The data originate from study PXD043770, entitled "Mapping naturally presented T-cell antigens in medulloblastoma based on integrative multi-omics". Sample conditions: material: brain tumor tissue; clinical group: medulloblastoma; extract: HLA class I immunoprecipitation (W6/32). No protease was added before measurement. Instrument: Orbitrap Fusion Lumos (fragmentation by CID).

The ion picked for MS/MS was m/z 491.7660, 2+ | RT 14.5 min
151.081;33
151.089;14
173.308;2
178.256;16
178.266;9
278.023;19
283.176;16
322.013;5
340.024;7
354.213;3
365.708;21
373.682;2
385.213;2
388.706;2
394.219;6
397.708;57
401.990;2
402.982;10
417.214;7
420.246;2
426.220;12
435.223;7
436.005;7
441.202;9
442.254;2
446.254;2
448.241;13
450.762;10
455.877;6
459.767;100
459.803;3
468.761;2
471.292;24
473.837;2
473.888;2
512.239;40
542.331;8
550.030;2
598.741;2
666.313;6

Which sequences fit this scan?
RM(+15.99)HAPGKGL
Conf.: high, 99%
Alternative assignments: none found

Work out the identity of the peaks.
283.176 is int. PGK, 354.213 is int. APGK, 388.706 is b7-H2O²⁺, 397.708 is b7²⁺, 417.214 is b8-H2O²⁺, 426.220 is b8²⁺, 441.202 is b3, 448.241 is b4-CH4SO, 459.767 is prec-CH4SO²⁺, 471.292 is y5, 512.239 is b4, 542.331 is y6, 666.313 is b6

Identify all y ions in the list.
y5 and y6.

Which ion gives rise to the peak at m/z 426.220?
The peak at m/z 426.220 is assigned to b8²⁺, which represents the first 8 residues (RMHAPGKG), charge 2+.

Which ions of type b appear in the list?
b3, b4, b6, b7 and b8.

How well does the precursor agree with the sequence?
Calculated m/z: 491.7662; error: -0.4 ppm.